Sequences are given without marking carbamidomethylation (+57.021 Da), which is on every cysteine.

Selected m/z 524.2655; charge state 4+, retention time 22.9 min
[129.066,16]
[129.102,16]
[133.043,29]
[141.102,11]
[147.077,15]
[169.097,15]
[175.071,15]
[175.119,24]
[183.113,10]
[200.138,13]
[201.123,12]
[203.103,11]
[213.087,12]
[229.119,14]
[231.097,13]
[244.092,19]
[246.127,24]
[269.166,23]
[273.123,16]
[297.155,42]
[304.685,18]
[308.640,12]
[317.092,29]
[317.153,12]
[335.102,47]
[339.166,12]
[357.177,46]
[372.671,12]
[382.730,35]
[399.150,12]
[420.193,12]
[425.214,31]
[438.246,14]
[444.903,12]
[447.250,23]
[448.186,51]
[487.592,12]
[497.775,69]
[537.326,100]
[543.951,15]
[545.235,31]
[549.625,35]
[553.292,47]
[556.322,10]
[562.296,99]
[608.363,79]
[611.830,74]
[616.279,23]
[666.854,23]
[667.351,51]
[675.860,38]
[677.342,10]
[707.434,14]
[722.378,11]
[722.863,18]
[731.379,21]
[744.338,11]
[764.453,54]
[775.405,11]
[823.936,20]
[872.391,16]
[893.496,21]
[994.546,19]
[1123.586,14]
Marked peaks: {"133.04": "Imm-C(cam)", "141.10": "int PA-28", "147.08": "a2", "169.10": "int PA", "175.07": "b2", "175.12": "y1", "201.12": "int VE-28", "203.10": "int ET-28", "213.09": "int ET-18", "229.12": "int VE", "231.10": "int ET", "269.17": "y4^2", "297.16": "int PAQ", "304.69": "y5^2", "317.09": "b3-18", "335.10": "b3", "339.17": "int QVE-18", "357.18": "int QVE", "382.73": "y7^2", "420.19": "a4", "425.21": "int PAQQ", "438.25": "y8-18^2", "447.25": "y8^2", "448.19": "b4", "497.78": "y9^2", "537.33": "y4", "545.24": "b5", "549.63": "y15^3", "553.29": "y10-18^2", "562.30": "y10^2", "608.36": "y5", "611.83": "y11^2", "616.28": "b6", "666.85": "y12-18^2", "667.35": "y12-17^2", "675.86": "y12^2", "707.43": "y6", "731.38": "y13-17^2", "744.34": "b7", "764.45": "y7", "775.41": "y14^2", "823.94": "y15^2", "872.39": "b8", "893.50": "y8", "994.55": "y9", "1123.59": "y10"}
Candidates, best first:
#1 SSCLPAQQVETEGVAPHKR | 99%
Molecular formula: C87H144N28O30S
Precursor error: +0.2 ppm
Matched intensity: 85%
Bond coverage: 15 of 18
Stretches of unproven order: P16-K18

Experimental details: Experimental condition: run type: standard. The fragmentation method was HCD. These are synthetic peptides, not a digest.